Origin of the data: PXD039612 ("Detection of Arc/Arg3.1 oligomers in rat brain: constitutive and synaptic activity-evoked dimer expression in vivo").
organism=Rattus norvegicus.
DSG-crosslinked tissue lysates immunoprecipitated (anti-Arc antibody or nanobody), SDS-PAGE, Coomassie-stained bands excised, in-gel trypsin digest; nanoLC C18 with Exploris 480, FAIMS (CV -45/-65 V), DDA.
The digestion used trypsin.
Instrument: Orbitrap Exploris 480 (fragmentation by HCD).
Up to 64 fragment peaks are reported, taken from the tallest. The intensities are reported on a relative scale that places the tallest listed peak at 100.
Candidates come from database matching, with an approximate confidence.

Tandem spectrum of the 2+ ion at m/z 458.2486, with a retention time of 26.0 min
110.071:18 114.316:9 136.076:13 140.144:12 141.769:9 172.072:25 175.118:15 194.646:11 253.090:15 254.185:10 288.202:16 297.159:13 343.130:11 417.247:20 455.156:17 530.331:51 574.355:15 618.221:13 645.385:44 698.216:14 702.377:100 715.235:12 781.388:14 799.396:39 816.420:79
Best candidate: VNGDIEIR (prob. 0.99)
PTMs: none
Chemical formula: C38H66N12O14
Calculated mass: 914.4821 Da
Error: +0.5 ppm
Share of listed intensity explained: 58%
Backbone bonds with an ion: 6 of 7
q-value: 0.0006
From protein: Synapsin-3 (Syn3, O70441)
Protein positions: 113-120
Species: Rattus norvegicus
Stretches of unproven order: G3-D4
Interpreted peaks: y1 +R = 175.118; y2 +I = 288.202; y3 +E = 417.247; y4 +I = 530.331; y6 +GD = 702.377; y7 +N = 816.420; y7-17 = 799.396; internal-NG = 172.072